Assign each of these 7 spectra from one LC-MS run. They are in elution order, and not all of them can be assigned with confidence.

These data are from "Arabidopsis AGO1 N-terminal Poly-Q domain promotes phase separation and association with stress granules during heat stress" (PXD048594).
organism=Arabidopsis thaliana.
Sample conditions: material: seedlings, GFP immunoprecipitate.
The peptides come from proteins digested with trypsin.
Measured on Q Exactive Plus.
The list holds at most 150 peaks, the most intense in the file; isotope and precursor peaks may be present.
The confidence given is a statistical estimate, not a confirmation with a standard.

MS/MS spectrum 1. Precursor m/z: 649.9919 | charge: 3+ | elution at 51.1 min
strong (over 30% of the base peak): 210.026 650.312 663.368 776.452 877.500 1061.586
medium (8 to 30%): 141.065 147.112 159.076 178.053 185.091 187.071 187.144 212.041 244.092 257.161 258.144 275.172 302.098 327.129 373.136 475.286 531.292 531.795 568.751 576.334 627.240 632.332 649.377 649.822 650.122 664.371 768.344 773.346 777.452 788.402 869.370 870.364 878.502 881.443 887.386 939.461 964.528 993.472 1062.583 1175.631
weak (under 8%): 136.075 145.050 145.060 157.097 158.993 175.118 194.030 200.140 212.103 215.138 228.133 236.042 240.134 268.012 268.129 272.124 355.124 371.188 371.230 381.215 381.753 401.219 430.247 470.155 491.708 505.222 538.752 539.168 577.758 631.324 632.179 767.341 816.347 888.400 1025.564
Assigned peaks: y1 +K (147.112), y2 +Q (275.172), y4 +TV (475.286), y5 +T (576.334), y6 +S (663.368), y7 +I (776.452), y8 +T (877.500), y9 +S (964.528), y10 +P (1061.586), y10++ (531.292), y11 +N (1175.631), y17++ (881.443), b2 +AN[Deamidated] (187.071), b3 +G (244.092), b4 +E (373.136), b8 (773.346), b9 +N (887.386), y2-H2O (257.161), y2-NH3 (258.144), y8-H2O++ (430.247), b4-H2O (355.124), b5-NH3 (470.155), b7-H2O (627.240), b9-H2O (869.370), b9-NH3 (870.364), b12-H2O++ (577.758), a2 (159.076), internal PS-CO (157.097), internal PS (185.091), internal TI-CO (187.144), internal AK (200.140), internal NP (212.103), internal TI (215.138), internal VQ (228.133), internal N[Deamidated]GE (302.098), y10++ M+1 (531.795), y6 M+1 (664.371), y7 M+1 (777.452), y8 M+1 (878.502), y10 M+1 (1062.583)
Sequence: AN[Deamidated]GENSAKNPSTISTTVQK
Estimated confidence: 0.98
Formula: C79H134N24O33; Calculated monoisotopic mass: 1946.9545 Da; Share of listed intensity explained: 64%; Cleavages seen: 13 of 18

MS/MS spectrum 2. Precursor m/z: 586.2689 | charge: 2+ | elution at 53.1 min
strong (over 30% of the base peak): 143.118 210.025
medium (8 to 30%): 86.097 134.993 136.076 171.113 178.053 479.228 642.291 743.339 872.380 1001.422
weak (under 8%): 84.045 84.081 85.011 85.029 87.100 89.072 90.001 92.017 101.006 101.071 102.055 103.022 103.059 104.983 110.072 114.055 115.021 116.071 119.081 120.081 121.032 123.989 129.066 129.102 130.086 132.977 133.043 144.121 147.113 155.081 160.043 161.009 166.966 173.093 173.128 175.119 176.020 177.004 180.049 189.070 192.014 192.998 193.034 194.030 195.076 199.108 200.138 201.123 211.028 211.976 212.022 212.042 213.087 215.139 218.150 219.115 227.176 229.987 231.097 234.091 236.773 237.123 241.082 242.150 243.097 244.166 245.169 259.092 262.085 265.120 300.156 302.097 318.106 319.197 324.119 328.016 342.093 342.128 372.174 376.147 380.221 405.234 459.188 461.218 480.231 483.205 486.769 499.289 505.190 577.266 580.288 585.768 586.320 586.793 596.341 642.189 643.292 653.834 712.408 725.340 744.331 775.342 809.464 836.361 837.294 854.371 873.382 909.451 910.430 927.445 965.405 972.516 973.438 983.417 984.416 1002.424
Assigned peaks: y1 +K (147.113), y2 +A (218.150), y3 +T (319.197), y4 +C[Carbamidomethyl] (479.228), y5 +Y (642.291), y6 +T (743.339), y6++ (372.174), y7 +E (872.380), y8 +E (1001.422), b2 +GI (171.113), b3 +E (300.156), y1-H2O (129.102), y1-NH3 (130.086), y2-H2O (200.138), y2-NH3 (201.123), y4-H2O (461.218), y7-H2O (854.371), y8-H2O (983.417), a2 (143.118), prec-H2O++ (577.266), internal TA-H2O (155.081), internal TA (173.093), internal ET-H2O (213.087), internal ET (231.097), internal C[Carbamidomethyl]T-CO (234.091), internal TY-CO (237.123), internal EE-H2O (241.082), internal EE (259.092), internal C[Carbamidomethyl]T (262.085), internal TY (265.120), E-H2O immonium (84.045), K-NH3 immonium (84.081), L/I immonium (86.097), E immonium (102.055), C(cam) immonium (133.043), Y immonium (136.076), L/I immonium M+1 (87.100), E immonium M+1 (103.059), a2 M+1 (144.121), y4 M+1 (480.231), y5 M+1 (643.292), y7 M+1 (873.382), y8-H2O M+1 (984.416), y8 M+1 (1002.424)
Sequence: GIEETYC[Carbamidomethyl]TAK
Estimated confidence: 0.99
Formula: C49H78N12O19S; Calculated monoisotopic mass: 1170.5227 Da; Share of listed intensity explained: 51%; Cleavages seen: 8 of 9

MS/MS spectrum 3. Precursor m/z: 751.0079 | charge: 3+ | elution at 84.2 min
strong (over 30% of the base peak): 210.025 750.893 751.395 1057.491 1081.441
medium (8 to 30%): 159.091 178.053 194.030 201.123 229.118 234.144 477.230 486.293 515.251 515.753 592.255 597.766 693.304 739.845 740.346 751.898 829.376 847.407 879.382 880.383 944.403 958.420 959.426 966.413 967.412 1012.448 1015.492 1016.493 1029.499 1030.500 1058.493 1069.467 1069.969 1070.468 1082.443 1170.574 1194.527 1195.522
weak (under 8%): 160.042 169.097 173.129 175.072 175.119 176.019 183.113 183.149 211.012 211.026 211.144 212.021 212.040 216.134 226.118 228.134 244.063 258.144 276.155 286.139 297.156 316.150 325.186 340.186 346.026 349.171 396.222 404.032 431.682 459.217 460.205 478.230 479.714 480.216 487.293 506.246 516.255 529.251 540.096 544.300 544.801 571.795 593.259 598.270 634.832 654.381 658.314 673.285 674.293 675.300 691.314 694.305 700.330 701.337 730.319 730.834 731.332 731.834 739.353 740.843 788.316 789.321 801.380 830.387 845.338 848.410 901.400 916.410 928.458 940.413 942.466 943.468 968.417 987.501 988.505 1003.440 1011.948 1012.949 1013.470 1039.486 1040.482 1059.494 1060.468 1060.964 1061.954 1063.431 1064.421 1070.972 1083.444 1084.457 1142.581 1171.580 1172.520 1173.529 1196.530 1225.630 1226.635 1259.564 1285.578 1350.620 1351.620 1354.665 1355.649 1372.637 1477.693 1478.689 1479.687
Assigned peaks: no assignments
Sequence: not identified

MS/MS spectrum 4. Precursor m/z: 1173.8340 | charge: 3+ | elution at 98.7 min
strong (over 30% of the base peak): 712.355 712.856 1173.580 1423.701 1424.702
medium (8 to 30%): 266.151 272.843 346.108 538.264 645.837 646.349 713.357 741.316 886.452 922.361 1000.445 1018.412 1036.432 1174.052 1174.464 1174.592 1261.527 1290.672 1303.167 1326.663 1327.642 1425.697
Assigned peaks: y8 (886.452), y14 (1326.663), y15 +P (1423.701), y15++ (712.355), b10 (922.361), b12 +GG (1036.432), b15 +PGA (1261.527), b12-H2O (1018.412), internal APP (266.151), y15++ M+1 (712.856), y15++ M+2 (713.357), y15 M+1 (1424.702), y15 M+2 (1425.697)
Sequence: MYQGGAGGEAGGPGASGMDEDEAPPASGGAGPKIEEVD isolated at M+1
Estimated confidence: 0.60

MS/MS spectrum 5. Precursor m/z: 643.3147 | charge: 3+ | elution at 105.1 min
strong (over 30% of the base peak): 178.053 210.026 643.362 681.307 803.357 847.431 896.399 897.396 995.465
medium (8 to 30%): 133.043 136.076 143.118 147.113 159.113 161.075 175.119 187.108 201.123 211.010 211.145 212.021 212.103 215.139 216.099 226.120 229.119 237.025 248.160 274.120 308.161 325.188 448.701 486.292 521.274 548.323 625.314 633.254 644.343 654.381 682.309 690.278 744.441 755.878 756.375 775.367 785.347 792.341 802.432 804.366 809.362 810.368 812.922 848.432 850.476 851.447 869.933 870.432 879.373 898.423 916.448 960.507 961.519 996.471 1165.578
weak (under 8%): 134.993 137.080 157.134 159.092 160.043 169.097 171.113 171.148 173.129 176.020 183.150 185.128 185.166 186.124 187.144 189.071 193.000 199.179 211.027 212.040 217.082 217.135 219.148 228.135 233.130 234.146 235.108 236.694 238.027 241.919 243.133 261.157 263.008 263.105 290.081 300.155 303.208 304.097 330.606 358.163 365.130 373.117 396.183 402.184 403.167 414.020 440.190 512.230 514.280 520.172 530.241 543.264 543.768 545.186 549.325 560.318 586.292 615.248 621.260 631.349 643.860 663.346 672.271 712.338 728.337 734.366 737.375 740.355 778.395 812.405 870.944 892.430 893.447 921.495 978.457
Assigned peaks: y1 +K (147.113), y2 +T (248.160), y4 +C[Carbamidomethyl]L (521.274), y5 +C[Carbamidomethyl] (681.307), y6 +Q (809.362), y7 +S (896.399), y7++ (448.701), b2 +IC[Carbamidomethyl] (274.120), b3 +E (403.167), b5 +TE (633.254), b7 +LG (803.357), b8 +L (916.448), y6-NH3 (792.341), y6-H2O++ (396.183), y7-NH3 (879.373), y7-NH3++ (440.190), b5-H2O (615.248), b7-H2O (785.347), b8-H2O (898.423), a7 (775.367), internal ELG (300.155), internal C[Carbamidomethyl]ETE (520.172), C(cam) immonium (133.043), y5 M+1 (682.309), b7 M+1 (804.366), y6 M+1 (810.368), y7 M+1 (897.396)
Sequence: IC[Carbamidomethyl]ETELGLISQC[Carbamidomethyl]C[Carbamidomethyl]LTK isolated at M+3
Estimated confidence: 0.99
Formula: C79H137N21O28S3; Calculated monoisotopic mass: 1923.9104 Da; Share of listed intensity explained: 30%; Cleavages seen: 11 of 15

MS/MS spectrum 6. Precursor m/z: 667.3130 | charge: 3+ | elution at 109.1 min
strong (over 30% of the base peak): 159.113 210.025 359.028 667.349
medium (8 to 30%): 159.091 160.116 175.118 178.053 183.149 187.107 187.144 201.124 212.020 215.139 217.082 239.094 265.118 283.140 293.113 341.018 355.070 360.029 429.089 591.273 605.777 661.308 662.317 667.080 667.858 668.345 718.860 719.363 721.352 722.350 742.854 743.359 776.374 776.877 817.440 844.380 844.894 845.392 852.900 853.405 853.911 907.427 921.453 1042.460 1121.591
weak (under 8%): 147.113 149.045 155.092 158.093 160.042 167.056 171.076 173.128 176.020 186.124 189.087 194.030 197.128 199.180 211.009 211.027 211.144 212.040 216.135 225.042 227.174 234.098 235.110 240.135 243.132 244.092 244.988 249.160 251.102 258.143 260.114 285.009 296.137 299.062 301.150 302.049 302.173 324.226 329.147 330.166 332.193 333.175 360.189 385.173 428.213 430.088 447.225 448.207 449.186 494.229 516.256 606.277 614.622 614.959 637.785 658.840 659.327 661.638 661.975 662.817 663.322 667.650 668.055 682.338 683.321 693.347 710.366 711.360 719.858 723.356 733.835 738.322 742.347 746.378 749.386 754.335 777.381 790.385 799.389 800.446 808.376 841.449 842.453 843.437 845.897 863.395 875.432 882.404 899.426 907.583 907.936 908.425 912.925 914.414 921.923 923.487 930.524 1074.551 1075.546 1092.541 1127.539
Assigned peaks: y1 +R (175.118), y5 (591.273), y6 +Y (754.335), y7 +Q (882.404), y10++ +GRD (605.777), y11++ +I (662.317), y12++ +I (718.860), y13++ +D (776.374), y14++ +H[Oxidation] (852.900), y15+++ +H (614.622), b3 +GTH (296.137), b4 +H[Oxidation] (449.186), b7 +DII (790.385), y1-NH3 (158.093), y14-NH3++ (844.380), y15-NH3++ (912.925), prec-H2O+++ (661.308), y10++ M+1 (606.277), y15+++ M+1 (614.959), prec-H2O+++ M+1 (661.638), prec-H2O+++ M+2 (661.975), y11++ M+1 (662.817), y11++ M+2 (663.322), y12++ M+1 (719.363), y13++ M+1 (776.877), y13++ M+2 (777.381), y14++ M+1 (853.405), y14++ M+2 (853.911)
Sequence: GTHH[Oxidation]DIIGRDQYPMMGR
Estimated confidence: 0.60
Also possible: GTH[Oxidation]HDIIGRDQYPMMGR, probability 0.15
Too few site-determining ions to place the modification firmly.

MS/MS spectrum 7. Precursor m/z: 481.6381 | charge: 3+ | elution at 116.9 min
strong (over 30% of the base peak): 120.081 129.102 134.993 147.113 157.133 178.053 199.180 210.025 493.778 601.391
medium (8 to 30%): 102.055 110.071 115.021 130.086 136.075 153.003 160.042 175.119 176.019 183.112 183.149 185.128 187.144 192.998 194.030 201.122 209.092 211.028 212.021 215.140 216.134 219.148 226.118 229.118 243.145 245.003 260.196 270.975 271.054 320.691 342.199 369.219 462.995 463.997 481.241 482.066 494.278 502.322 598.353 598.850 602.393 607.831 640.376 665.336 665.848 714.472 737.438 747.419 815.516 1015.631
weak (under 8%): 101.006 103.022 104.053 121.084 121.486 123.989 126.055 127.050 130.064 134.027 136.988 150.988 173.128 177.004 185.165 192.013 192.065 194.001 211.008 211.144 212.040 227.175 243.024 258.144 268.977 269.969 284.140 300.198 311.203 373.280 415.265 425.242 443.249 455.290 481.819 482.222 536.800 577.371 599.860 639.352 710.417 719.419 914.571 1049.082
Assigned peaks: y1 +K (147.113), y2 +I (260.196), y3 +L (373.280), y3++ (187.144), y4 +E (502.322), y5 +V (601.391), y6 +I (714.472), y7 +T (815.516), y9 +TV (1015.631), b2 +AI (185.128), y1-H2O (129.102), y1-NH3 (130.086), b7-H2O (710.417), a2 (157.133), E immonium (102.055), y5 M+1 (602.393)
Sequence: AINKTVTIVELIK isolated at M+1
Estimated confidence: 0.99
Formula: C66H120N16O19; Calculated monoisotopic mass: 1440.8916 Da; Share of listed intensity explained: 25%; Cleavages seen: 9 of 12